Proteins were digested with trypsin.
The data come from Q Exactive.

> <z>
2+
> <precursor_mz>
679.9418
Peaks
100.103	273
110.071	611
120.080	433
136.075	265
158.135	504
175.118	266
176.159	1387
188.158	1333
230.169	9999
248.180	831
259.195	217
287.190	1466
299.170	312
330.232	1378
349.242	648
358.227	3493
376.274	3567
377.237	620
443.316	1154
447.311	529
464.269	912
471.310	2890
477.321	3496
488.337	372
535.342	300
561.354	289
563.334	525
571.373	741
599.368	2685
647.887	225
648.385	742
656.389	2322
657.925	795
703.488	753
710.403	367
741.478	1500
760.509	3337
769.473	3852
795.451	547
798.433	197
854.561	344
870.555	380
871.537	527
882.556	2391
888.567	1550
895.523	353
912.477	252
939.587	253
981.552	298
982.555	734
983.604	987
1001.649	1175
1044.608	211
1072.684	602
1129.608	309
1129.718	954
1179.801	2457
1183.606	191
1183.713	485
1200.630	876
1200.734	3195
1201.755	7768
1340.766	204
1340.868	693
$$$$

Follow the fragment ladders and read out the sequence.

In neutral form, the 2+ precursor at m/z 679.9418 has a mass of 1357.869 Da.

Take water plus a proton (19.018) as the start and read the y series from the C-terminus:
y1 376.274: +357.256 = K(+229.16)
y2 477.321: +101.047 = T
y4 703.488: +226.167 = maybe L/I + L/I
y5 760.509: +57.021 = G
y6 888.567: +128.058 = Q
y7 1001.649: +113.082 = L/I
y8 1072.684: +71.035 = A
From the end of the y ladder to the whole peptide (MH+): 286.19 = G with the terminal +229.16

We read the b series from the N-terminus, starting from a proton (1.007):
b1 287.190: +286.183 = G with the terminal +229.16
b2 358.227: +71.037 = A
b3 471.310: +113.083 = L/I
b4 599.368: +128.058 = Q
b5 656.389: +57.021 = G
b6 769.473: +113.084 = L/I
b7 882.556: +113.083 = L/I
b8 983.604: +101.048 = T
Gap between the last b ion and the whole peptide (MH+, less water): 357.26 = K(+229.16)

The peptide that matches is [+229.1629]-GALQGLITK[+229.1629], with a calculated mass of 1357.870 Da. Telling L from I takes more than these masses.

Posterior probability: 0.99
Assignments: 230.169 [cleaved tag], 259.195 [a1], 287.190 [b1], 299.170 [int LQG], 330.232 [a2], 358.227 [b2], 376.274 [y1], 443.316 [a3], 471.310 [b3], 477.321 [y2], 571.373 [a4], 599.368 [b4], 656.389 [b5], 703.488 [y4], 741.478 [a6], 760.509 [y5], 769.473 [b6], 854.561 [a7], 870.555 [y6-H2O], 871.537 [y6-NH3], 882.556 [b7], 888.567 [y6], 983.604 [b8], 1001.649 [y7], 1072.684 [y8]